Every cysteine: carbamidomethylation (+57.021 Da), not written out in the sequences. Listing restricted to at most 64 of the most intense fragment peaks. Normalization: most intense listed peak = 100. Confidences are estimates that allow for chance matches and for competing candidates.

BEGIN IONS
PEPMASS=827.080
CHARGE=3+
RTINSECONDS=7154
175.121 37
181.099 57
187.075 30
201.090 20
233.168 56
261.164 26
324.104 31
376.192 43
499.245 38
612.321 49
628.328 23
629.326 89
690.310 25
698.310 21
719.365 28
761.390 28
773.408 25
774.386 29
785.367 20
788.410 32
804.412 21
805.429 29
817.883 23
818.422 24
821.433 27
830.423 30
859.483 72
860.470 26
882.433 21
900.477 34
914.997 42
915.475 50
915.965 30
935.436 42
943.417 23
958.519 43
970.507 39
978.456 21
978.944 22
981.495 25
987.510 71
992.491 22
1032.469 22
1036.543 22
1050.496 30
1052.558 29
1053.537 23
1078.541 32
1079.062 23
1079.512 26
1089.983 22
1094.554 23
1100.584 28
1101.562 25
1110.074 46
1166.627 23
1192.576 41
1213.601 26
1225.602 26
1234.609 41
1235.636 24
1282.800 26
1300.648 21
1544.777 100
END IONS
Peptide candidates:
* YCPAGCLLPFAEISGTIPHGYR 90%
Monoisotopic mass: 2478.1824 Da; Bonds covered: 9 of 21; Precursor neutral mass: 2478.218 Da; Residues the ladder does not order: Y1-C2, P3-L8, A11-E12, G15-I17, P18-Y21
Assignments:
m/z 1544.78: y(14)
m/z 629.33: y(5)
m/z 987.51: y(9)
m/z 612.32: int. PAGCLL
m/z 935.44: b(8)
m/z 175.12: y(1)
m/z 900.48: y(8)
m/z 1078.54: y(20)++
m/z 324.10: b(2)
m/z 1100.58: y(10)
m/z 1032.47: b(9)
m/z 1300.65: y(12)

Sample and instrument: Source species: Homo sapiens. Conditions of this sample: strain: HK-2; material: cells; treatment: sodium oxalate. The protein sample was treated with trypsin for digestion. The mass spectrometer used was Q Exactive, with HCD as the fragmentation method.